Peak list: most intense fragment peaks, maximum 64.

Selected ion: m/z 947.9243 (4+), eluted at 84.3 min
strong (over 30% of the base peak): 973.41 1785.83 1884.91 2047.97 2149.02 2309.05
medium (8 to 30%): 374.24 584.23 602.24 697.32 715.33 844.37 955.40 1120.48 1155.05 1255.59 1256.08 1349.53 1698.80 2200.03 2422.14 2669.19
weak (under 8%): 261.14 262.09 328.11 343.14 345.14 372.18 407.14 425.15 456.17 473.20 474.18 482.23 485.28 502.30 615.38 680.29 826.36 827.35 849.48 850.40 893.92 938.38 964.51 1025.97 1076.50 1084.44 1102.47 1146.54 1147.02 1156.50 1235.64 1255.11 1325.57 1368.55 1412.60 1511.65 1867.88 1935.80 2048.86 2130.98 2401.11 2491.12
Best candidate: ESEQQLEEFC[Carbamidomethyl]SIC[Carbamidomethyl]TYVSGQYDRDDSFLQLNK (99%)
Formula: C161H242N42O60S2 | Monoisotopic mass: 3787.6618 Da | Error: +1.7 ppm | Bond coverage: 19 of 30 | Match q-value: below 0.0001 | Protein match: Glucose-6-phosphate 1-dehydrogenase (SMACR_04606, A0A8S8ZYY3) | Protein's organism: Sordaria macrospora | Neutral mass: 3787.668 Da
Annotated peaks: 262.09 -> internal-C[Carbamidomethyl]T; 328.11 -> b3-H2O+; 345.14 -> internal-SEQ; 372.18 -> internal-LEE; 374.24 -> y3+; 407.14 -> internal-C[Carbamidomethyl]TY-H2O; 425.15 -> internal-C[Carbamidomethyl]TY; 456.17 -> b4-H2O+; 473.20 -> internal-SEQQ; 474.18 -> b4+; 485.28 -> y4-NH3+; 502.30 -> y4+; 584.23 -> b5-H2O+; 602.24 -> b5+; 615.38 -> y5+; 697.32 -> b6-H2O+; 715.33 -> b6+; 826.36 -> b7-H2O+; 827.35 -> b7-NH3+; 844.37 -> b7+; 849.48 -> y7+; 955.40 -> b8-H2O+; 964.51 -> y8+; 973.41 -> b8+; 1102.47 -> b9-H2O+; 1120.48 -> b9+; 1235.64 -> y10+; 1349.53 -> b11-H2O+; 1698.80 -> y14+; 1785.83 -> y15+; 1867.88 -> y16-NH3+; 1884.91 -> y16+; 2047.97 -> y17+; 2149.02 -> y18+; 2309.05 -> y19+; 2422.14 -> y20+; 2669.19 -> y22+

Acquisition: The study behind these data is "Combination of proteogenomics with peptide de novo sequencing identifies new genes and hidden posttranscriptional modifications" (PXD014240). The biological source of the sample is Sordaria macrospora. Sample details: strain: R19027 (wild type); genotype: wild type; genome: PRJNA391581; material: mycelium; time: 7 days; medium: BMM liquid medium; method: trypsin digestion, pH 8. Proteins were proteolysed with trypsin.